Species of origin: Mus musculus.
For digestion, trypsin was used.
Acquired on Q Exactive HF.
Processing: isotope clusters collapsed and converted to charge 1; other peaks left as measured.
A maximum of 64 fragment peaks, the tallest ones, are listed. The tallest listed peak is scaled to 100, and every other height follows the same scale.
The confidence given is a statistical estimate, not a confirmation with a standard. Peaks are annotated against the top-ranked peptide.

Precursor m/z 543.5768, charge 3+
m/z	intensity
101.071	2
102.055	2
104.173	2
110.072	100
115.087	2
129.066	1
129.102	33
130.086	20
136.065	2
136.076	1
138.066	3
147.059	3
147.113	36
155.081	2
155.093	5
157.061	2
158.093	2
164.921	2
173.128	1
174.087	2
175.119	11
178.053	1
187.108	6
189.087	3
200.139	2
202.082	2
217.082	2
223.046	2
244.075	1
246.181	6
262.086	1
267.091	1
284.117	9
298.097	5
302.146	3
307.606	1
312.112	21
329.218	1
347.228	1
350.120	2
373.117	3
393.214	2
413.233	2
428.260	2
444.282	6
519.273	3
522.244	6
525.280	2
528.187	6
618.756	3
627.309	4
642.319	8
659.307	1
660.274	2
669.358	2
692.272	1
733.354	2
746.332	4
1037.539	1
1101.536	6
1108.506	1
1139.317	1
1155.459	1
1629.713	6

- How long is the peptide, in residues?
  Number of residues: 13.

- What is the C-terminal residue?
  Lysine [K].

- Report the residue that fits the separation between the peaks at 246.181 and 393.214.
  The distance between the peaks is 147.033, which fits the residue mass of methionine (M) with oxidation, 147.035.

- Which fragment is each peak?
  147.113 is y1 +K; 246.181 is y2 +V; 393.214 is y3 +M[+15.9949]; 733.354 is y6 +PNE; 1101.536 is y9 +PDR; 746.332 is y12^2 +C[+57.0215]TE; 298.097 is b2 +HC[+57.0215]; 528.187 is b4 +TE; 618.756 is b10^2; 692.272 is b11^2 +M[+15.9949]; 129.102 is y1-H2O; 130.086 is y1-NH3; 329.218 is y3-CH4SO; 669.358 is y6-CH4SO; 1037.539 is y9-CH4SO; 522.244 is precursor-CH4SO^3; 244.075 is int C[+57.0215]T-H2O; 262.086 is int C[+57.0215]T; 102.055 is immonium E; 110.072 is immonium H

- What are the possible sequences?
  HC[+57.0215]TEPDRPNEM[+15.9949]VK (very strong)

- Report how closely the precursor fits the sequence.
  Calc. m/z 543.5767, error +0.2 ppm.